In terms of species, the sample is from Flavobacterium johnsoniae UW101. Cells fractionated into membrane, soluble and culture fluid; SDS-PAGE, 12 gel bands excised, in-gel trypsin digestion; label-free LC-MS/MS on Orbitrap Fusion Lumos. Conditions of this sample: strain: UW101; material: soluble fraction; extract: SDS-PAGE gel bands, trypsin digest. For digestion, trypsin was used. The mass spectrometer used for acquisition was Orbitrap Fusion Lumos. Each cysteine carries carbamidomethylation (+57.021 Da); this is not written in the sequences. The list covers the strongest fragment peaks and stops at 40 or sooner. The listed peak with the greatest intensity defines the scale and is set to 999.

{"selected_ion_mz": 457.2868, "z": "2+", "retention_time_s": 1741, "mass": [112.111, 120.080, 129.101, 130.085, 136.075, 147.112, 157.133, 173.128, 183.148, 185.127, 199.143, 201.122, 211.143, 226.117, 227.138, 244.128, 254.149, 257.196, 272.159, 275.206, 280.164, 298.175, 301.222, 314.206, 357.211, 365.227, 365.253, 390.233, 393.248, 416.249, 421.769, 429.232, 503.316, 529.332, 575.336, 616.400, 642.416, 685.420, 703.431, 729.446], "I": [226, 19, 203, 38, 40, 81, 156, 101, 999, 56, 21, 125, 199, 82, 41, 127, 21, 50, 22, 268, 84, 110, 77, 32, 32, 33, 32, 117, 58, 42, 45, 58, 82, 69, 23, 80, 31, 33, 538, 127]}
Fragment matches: none
Putative IDs: not identified